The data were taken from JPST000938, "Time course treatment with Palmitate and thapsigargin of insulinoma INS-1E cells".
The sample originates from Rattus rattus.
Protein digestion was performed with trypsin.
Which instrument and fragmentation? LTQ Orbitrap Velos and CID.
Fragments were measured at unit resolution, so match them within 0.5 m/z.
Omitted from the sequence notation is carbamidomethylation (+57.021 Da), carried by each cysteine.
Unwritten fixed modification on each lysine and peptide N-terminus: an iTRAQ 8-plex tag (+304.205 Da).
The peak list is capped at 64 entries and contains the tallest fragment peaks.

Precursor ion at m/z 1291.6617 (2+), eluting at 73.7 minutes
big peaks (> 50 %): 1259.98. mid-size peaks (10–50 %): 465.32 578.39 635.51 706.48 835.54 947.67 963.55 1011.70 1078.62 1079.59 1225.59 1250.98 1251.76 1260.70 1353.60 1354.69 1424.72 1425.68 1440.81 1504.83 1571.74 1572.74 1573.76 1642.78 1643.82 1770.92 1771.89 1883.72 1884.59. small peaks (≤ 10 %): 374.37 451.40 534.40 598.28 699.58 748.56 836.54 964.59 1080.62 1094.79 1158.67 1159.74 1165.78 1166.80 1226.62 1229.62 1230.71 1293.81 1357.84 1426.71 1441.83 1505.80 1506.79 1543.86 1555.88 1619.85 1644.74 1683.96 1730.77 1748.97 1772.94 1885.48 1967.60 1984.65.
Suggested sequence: CIQEQDFQAFAQLTM(+15.99)K
Confidence: 99%
PTMs: oxidation on M15; Formula: C99[13C]14H180N28[15N]2O34S2; Theoretical neutral mass: 2581.3130 Da; Matched intensity: 56%; Bond coverage: 15 of 15; Precursor neutral mass: 2581.309 Da; Stretches of unproven order: none
Matched peaks: 451.40 = y1; 598.28 = y2; 699.58 = y3; 1011.70 = y6; 1158.67 = y7; 1229.62 = y8; 1357.84 = y9; 1504.83 = y10; 1619.85 = y11; 465.32 = b1; 578.39 = b2; 706.48 = b3; 835.54 = b4; 963.55 = b5; 1078.62 = b6; 1225.59 = b7; 1353.60 = b8; 1424.72 = b9; 1571.74 = b10; 1642.78 = b11; 1770.92 = b12; 1543.86 = a10; 836.54 = b4 iso1; 964.59 = b5 iso1; 1079.59 = b6 iso1; 1159.74 = y7 iso1; 1226.62 = b7 iso1; 1230.71 = y8 iso1; 1354.69 = b8 iso1; 1425.68 = b9 iso1; 1505.80 = y10 iso1; 1572.74 = b10 iso1; 1643.82 = b11 iso1; 1771.89 = b12 iso1